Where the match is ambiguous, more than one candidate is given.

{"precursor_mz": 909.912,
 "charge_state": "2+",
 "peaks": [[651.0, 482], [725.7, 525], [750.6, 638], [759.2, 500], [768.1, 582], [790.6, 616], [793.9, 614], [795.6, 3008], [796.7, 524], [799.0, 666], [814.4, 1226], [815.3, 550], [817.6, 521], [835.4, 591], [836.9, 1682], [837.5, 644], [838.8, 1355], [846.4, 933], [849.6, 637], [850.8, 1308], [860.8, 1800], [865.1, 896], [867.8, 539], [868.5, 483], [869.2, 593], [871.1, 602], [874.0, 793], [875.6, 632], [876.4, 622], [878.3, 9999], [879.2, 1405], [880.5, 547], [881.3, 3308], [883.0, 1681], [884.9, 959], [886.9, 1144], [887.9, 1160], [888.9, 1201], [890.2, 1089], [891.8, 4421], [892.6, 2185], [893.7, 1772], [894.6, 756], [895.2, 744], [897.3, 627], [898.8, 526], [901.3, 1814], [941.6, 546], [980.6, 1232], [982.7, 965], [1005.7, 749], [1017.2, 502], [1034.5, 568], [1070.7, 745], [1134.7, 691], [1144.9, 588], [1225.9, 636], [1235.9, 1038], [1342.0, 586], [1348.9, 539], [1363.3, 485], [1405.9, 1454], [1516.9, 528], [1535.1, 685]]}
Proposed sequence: FHEGLTESQM[Oxidation]IDHMK
Confidence: possible, 55%
Alternative assignments: FHEGLTESQMIDHM[Oxidation]K [unlikely, 35%]
The doubt is over which residue is modified.
Neutral mass: 1817.809 Da
Labelled peaks (best match): 790.6 is y6 | 1005.7 is y8 | 1134.7 is y9 | 1405.9 is y12 | 768.1 is y13++ | 814.4 is b7 | 815.3 is b7 isotope

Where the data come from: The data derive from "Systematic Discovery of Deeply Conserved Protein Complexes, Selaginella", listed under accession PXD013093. Source species: Selaginella moellendorffii. Experimental condition: run type: fraction series; material: green tissue; extract: native protein extract, size exclusion chromatography; fraction: SEC fraction 23. Proteins were cut into peptides with trypsin. Run on Orbitrap Fusion Lumos. Expect fragment mass errors of up to 0.5 m/z.